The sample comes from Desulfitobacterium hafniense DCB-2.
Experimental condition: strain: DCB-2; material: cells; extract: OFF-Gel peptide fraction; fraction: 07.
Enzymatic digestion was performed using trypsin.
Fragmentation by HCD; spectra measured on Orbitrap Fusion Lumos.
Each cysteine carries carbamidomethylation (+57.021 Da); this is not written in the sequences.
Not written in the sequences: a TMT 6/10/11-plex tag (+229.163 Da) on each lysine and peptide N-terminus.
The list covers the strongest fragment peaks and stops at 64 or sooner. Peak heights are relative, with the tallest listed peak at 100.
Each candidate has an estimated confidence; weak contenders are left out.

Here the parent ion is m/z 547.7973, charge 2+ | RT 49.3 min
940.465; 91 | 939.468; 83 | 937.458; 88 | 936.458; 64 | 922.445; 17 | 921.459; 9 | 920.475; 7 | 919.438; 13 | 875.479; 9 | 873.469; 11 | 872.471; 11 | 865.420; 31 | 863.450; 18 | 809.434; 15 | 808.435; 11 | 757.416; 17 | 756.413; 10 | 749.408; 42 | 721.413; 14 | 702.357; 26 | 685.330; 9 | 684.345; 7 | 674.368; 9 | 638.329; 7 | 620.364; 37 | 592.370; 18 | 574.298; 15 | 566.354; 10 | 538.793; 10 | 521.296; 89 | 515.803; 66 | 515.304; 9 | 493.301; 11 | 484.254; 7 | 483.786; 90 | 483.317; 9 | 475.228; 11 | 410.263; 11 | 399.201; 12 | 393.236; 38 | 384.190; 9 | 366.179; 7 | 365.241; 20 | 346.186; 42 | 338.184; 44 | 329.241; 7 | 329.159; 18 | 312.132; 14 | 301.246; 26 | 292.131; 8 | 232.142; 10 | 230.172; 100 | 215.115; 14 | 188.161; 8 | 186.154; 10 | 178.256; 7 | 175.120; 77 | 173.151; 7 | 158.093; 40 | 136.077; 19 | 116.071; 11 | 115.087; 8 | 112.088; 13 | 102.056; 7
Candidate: YQVENGR (confidence 99%)
Formula: C44[13C]4H76N13[15N]O15; Precursor error: +7.4 ppm; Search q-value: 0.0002; Protein match: Prepilin-type N-terminal cleavage/methylation domain-containing protein (Dhaf_3525, B8FQ82); Stretches of unproven order: none
Fragment matches: immonium E 102.06 | immonium R-NH3 112.09 | immonium Y 136.08 | y1-NH3 158.09 | y1 175.12 | y2-NH3 215.12 | intact tag 230.17 | y2 232.14 | y3-NH3 329.16 | y3 346.19 | a1 365.24 | b1 393.24 | y4 475.23 | a2 493.30 | b2 521.30 | parent-H2O++ 538.79 | y5 574.30 | a3 592.37 | b3 620.36 | y6-H2O 684.35 | y6-NH3 685.33 | y6 702.36 | a4 721.41 | b4 749.41 | b5 863.45 | b6 920.48